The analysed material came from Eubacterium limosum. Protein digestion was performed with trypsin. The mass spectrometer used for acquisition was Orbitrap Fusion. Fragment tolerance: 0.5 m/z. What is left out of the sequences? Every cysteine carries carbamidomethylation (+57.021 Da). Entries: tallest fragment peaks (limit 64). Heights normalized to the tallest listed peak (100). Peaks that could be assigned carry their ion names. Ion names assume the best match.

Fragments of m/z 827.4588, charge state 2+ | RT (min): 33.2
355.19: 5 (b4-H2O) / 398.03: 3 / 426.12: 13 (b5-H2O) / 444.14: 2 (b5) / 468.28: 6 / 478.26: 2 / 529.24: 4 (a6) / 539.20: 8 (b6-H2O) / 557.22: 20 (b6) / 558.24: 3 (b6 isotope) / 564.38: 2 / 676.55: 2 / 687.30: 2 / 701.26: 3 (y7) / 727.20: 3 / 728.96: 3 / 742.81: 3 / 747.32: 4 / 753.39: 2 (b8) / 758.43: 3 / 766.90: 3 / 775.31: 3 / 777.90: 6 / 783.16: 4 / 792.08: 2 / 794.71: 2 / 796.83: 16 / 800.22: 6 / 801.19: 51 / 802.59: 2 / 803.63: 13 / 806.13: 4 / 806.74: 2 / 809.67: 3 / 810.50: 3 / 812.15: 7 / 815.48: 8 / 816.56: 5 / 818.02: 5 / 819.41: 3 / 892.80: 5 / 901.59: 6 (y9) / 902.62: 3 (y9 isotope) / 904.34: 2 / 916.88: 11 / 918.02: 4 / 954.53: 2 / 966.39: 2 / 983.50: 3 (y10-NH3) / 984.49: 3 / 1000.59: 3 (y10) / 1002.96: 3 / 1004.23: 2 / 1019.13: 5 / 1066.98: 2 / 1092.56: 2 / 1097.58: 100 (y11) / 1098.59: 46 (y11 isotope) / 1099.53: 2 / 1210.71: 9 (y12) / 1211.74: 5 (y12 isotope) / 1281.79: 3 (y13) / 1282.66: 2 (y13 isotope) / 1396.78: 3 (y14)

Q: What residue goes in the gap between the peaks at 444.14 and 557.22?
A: The match is leucine or isoleucine (L/I): gap 113.08, residue mass 113.08.

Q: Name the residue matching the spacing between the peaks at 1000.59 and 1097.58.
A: They sit 96.99 apart, and that matches proline (P) (residue mass 97.05).

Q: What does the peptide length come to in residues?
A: 17 residues.

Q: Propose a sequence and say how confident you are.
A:
#1 EGADALPVTVVDGAVLK, 0.99

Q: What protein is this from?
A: Arsenical resistance operon transcriptional repressor ArsD (arsD, A0AAC9W2C7), residues 68 to 84.

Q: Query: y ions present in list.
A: y7, y9, y10, y11, y12, y13 and y14.

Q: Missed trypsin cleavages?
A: It has none.